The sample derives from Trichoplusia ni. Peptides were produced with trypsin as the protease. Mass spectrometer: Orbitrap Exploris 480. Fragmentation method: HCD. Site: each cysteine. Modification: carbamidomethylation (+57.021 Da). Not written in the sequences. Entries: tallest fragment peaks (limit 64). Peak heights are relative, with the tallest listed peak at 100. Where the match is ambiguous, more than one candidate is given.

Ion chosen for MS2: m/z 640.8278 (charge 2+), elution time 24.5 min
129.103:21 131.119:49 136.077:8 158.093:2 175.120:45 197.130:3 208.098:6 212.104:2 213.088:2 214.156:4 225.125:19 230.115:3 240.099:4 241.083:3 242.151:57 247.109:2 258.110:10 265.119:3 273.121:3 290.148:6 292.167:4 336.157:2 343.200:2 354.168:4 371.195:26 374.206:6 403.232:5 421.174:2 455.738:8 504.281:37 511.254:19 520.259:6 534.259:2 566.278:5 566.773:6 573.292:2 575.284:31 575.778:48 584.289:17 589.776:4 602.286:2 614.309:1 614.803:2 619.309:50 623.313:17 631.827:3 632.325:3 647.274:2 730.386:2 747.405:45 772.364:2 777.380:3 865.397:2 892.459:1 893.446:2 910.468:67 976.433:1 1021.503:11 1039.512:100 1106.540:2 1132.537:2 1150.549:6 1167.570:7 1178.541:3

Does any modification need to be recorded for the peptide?
No.

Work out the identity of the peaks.
immonium Y 136.077, y1-NH3 158.093, y1 175.120, a2 214.156, b2-NH3 225.125, internal QE-CO 230.115, internal QE-H2O 240.099, b2 242.151, internal QE 258.110, y2-NH3 273.121, y2 290.148, internal YK 292.167, a3 343.200, b3-NH3 354.168, b3 371.195, y6²⁺ 374.206, y3 403.232, internal QEY 421.174, y7²⁺ 455.738, y4 504.281, y8-H2O²⁺ 511.254, y8²⁺ 520.259, b4 534.259, y9-H2O²⁺ 575.284, y9-NH3²⁺ 575.778, y9²⁺ 584.289, y5-NH3 602.286, y5 619.309, parent-H2O²⁺ 631.827, parent-NH3²⁺ 632.325, y6 747.405, b6 777.380, y7-H2O 892.459, y7-NH3 893.446, y7 910.468, y8-H2O 1021.503, y8 1039.512, b9 1106.540, y9-NH3 1150.549, y9 1167.570

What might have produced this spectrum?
{"LQEYKDTLDR": 0.99}

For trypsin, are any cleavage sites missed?
1 left uncut: after K5.

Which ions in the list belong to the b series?
b2, b3, b4, b6 and b9.